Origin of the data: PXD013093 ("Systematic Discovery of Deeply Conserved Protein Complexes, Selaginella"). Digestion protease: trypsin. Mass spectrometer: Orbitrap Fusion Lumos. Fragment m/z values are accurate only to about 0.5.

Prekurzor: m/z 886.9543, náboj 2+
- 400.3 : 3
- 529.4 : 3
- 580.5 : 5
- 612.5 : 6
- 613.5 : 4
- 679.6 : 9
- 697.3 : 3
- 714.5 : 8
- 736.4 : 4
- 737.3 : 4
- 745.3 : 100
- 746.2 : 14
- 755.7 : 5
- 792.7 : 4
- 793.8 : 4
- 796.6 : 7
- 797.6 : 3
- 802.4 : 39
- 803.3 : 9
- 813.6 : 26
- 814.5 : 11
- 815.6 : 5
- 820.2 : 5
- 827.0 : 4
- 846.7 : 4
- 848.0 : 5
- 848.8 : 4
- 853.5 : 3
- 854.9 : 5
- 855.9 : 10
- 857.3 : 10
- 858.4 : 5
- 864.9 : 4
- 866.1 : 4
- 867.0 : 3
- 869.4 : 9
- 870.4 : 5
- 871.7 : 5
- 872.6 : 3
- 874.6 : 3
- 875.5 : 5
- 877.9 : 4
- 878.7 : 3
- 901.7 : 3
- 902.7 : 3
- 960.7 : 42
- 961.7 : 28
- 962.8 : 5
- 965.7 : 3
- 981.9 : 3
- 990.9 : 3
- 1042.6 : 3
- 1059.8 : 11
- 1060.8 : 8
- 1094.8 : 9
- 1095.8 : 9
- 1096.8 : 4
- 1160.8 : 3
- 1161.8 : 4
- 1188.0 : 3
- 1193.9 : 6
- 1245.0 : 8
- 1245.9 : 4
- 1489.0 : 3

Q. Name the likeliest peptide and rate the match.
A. AVNPM[+15.9949]GQVPAIVDNGFK (confidence 0.99)

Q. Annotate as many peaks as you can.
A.
580.5,y5
679.6,y6 +V
792.7,y7 +I
960.7,y9 +PA
1059.8,y10 +V
1188.0,y11 +Q
1245.0,y12 +G
1489.0,y14 +PM[+15.9949]
745.3,y14++
802.4,y15++ +N
529.4,b5
714.5,b7 +GQ
813.6,b8 +V
1094.8,b11 +PAI
1193.9,b12 +V
796.6,b8-NH3
797.6,b8-NH3 M+1
814.5,b8 M+1
961.7,y9 M+1
1060.8,y10 M+1
1245.9,y12 M+1

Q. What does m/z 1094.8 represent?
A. At m/z 1094.8: b11, corresponding to the first 11 residues (AVNPMGQVPAI), charge 1+.

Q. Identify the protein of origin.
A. Uncharacterized protein (SELMODRAFT_270213, D8QN88), residues 47 to 63 (shared; other genes: 1).